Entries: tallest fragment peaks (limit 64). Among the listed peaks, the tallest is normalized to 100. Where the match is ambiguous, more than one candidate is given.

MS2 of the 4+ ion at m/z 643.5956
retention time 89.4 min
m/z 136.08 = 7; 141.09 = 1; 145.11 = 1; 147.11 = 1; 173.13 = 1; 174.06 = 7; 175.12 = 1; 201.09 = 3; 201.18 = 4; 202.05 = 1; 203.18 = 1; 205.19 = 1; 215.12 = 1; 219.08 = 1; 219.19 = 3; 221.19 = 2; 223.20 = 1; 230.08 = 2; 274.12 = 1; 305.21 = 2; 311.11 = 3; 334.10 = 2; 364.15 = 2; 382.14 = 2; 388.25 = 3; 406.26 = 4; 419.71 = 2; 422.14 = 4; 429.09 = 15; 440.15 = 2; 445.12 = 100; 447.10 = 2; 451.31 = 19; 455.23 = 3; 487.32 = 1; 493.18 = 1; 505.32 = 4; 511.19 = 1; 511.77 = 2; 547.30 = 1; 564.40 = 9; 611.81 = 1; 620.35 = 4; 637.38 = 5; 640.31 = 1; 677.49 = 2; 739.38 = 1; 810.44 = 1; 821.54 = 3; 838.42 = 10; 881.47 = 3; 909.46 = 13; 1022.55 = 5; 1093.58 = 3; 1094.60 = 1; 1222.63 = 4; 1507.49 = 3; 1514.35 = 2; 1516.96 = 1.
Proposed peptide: [iTRAQ8plex]-TVDW[Dioxidation]ALAEYM[Oxidation]AFGSLLK[iTRAQ8plex]
Confidence in the match: probable
PTMs: an iTRAQ 8-plex tag on the N-terminus, dioxidation on W4, oxidation on M10 and an iTRAQ 8-plex tag on K17
Mass error: -0.7 ppm
Precursor neutral mass: 2570.353 Da
Stretches of unproven order: Y9-F12, G13-S14
Peaks accounted for:
m/z 136.08 = 7 (imm(Y)); 141.09 = 1 (?); 145.11 = 1 (?); 147.11 = 1 (?); 173.13 = 1 (?); 174.06 = 7 (?); 175.12 = 1 (?); 201.09 = 3 (?); 201.18 = 4 (?); 202.05 = 1 (?); 203.18 = 1 (?); 205.19 = 1 (?); 215.12 = 1 (?); 219.08 = 1 (?); 219.19 = 3 (?); 221.19 = 2 (?); 223.20 = 1 (?); 230.08 = 2 (?); 274.12 = 1 (?); 305.21 = 2 (intact tag); 311.11 = 3 (?); 334.10 = 2 (?); 364.15 = 2 (internal AEY); 382.14 = 2 (internal YM[Oxidation]A); 388.25 = 3 (?); 406.26 = 4 (b1); 419.71 = 2 (?); 422.14 = 4 (internal EYM[Oxidation]-H2O); 429.09 = 15 (?); 440.15 = 2 (internal EYM[Oxidation]); 445.12 = 100 (?); 447.10 = 2 (?); 451.31 = 19 (y1); 455.23 = 3 (?); 487.32 = 1 (b2-H2O); 493.18 = 1 (?); 505.32 = 4 (b2); 511.19 = 1 (internal AEYM[Oxidation]); 511.77 = 2 (?); 547.30 = 1 (?); 564.40 = 9 (y2); 611.81 = 1 (?); 620.35 = 4 (b3); 637.38 = 5 (?); 640.31 = 1 (?); 677.49 = 2 (y3); 739.38 = 1 (?); 810.44 = 1 (a4); 821.54 = 3 (y5); 838.42 = 10 (b4); 881.47 = 3 (a5); 909.46 = 13 (b5); 1022.55 = 5 (b6); 1093.58 = 3 (b7); 1094.60 = 1 (?); 1222.63 = 4 (b8); 1507.49 = 3 (?); 1514.35 = 2 (?); 1516.96 = 1 (?).

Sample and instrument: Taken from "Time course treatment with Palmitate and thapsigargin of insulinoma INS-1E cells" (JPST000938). Derived from Rattus rattus. Recorded for this sample: material: INS-1E insulinoma cells; strain: INS-1E. The peptides come from proteins digested with trypsin. Instrument: LTQ Orbitrap Velos, HCD.